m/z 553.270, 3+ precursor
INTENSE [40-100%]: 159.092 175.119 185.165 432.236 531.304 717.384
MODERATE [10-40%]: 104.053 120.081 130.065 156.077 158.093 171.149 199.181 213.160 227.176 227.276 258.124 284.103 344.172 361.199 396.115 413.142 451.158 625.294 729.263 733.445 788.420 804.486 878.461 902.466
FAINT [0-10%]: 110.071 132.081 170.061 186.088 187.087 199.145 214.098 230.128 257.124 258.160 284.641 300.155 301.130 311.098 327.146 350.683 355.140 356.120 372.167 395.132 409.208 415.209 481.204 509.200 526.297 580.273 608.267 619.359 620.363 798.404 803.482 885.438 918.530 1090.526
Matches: {"IVSD(-h2o)GNGMNAWVAWR": 0.50, "IVS(-h2o)DGNGMNAWVAWR": 0.35}
Too few site-determining ions to place the modification firmly.
Neutral mass: 1656.788 Da
Fragment matches for the leading candidate: 159.09 Imm-W, 531.30 y4, 432.24 y3, 717.38 y5, 185.17 a2, 175.12 y1, 902.47 y7, 104.05 Imm-M, 788.42 y6, 213.16 b2, 344.17 y2-17, 361.20 y2, 258.12 AW internal, 625.29 b7, 158.09 y1-17, 415.21 y3-17, 372.17 NAW internal, 885.44 y7-17, 356.12 SD(-h2o)GN internal, 1090.53 y9, 186.09 NA internal, 608.27 b7-17, 350.68 y5-17^2, 230.13 AW-28 internal

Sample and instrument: Cleavage enzyme: trypsin. Fragmentation = HCD.